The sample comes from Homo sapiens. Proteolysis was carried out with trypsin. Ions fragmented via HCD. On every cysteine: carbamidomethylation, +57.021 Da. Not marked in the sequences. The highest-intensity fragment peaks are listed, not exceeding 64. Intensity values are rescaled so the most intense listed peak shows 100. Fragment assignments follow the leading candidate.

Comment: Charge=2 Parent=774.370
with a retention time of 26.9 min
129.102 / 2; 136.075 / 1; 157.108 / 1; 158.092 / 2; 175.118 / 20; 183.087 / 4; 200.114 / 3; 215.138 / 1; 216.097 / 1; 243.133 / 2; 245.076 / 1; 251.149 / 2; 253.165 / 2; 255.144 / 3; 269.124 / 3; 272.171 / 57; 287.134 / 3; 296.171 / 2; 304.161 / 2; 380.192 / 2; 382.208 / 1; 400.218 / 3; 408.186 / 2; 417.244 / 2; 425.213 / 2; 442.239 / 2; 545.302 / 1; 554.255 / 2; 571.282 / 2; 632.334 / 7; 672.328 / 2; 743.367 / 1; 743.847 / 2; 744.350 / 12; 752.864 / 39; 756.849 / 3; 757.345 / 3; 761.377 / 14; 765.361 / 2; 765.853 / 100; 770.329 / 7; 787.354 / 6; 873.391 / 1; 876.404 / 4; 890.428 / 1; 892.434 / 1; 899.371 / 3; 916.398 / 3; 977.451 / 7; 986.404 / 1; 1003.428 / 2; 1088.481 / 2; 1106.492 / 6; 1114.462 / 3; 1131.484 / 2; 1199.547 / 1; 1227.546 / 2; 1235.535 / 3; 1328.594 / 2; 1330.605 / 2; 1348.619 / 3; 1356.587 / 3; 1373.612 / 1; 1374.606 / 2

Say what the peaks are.
157.108  y1-H2O
158.092  y1-NH3
175.118  y1
200.114  b1
215.138  int LE-CO
216.097  int SQ
243.133  int LE
245.076  int DE
287.134  y2-NH3
296.171  b2-NH3
304.161  y2
400.218  y3-NH3
417.244  y3
425.213  b3-NH3
442.239  b3
545.302  y4
554.255  b4-NH3
571.282  b4
632.334  y5
672.328  b5
743.367  y6-H2O
744.350  y6-NH3
761.377  y6
765.361  parent-H2O^2
765.853  parent-NH3^2
770.329  b6-NH3
787.354  b6
876.404  y7
899.371  b7-NH3
916.398  b7
977.451  y8
986.404  b8-NH3
1003.428  b8
1088.481  y9-H2O
1106.492  y9
1114.462  b9-NH3
1131.484  b9
1227.546  b10-NH3
1235.535  y10
1330.605  y11-H2O
1348.619  y11
1356.587  b11-NH3
1373.612  b11
1374.606  b11 13C

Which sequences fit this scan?
(carb)-RLEETDESQLER (confidence 0.99)

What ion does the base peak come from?
Assignment for m/z 765.853: parent-NH3^2, i.e. the whole peptide after loss of ammonia.

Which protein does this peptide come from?
Titin (TTN, Q8WZ42), residues 1442 to 1453.

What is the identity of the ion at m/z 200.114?
Peak m/z 200.114 -> b1: the first residue (R), charge 1+.